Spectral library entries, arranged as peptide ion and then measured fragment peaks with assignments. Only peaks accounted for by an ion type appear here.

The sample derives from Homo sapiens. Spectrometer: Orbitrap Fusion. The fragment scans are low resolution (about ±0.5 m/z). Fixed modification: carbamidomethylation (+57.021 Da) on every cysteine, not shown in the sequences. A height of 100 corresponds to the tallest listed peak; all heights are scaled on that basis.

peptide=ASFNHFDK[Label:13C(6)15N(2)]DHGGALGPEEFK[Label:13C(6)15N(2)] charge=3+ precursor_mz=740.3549
159.02,14 = b2
284.15,32 = y2-H2O
288.07,20 = b3-H2O
302.19,100 = y2
413.19,45 = y3-H2O
431.23,21 = y3
529.23,23 = a5
557.21,25 = b5
560.25,11 = y4
575.35,37 = y11^2
604.42,35 = b10^2
657.31,33 = y5
658.33,12 = y5+i
661.43,26 = b12^2
676.30,14 = a6
704.32,19 = b6
714.33,66 = y6
715.34,24 = y6+i
753.46,27 = b14^2
781.94,70 = b15^2
819.27,20 = b7
820.27,13 = b7+i
827.39,36 = y7
828.35,16 = y7+i
831.69,32 = y15^2
898.45,13 = y8
900.60,37 = y16^2
955.38,36 = b8 or y9
959.62,43 = b18^2
1012.43,74 = y10
1013.44,48 = y10+i
1070.40,14 = b9
1149.49,19 = y11
1150.51,13 = y11+i
Assignment confidence: very high, 99%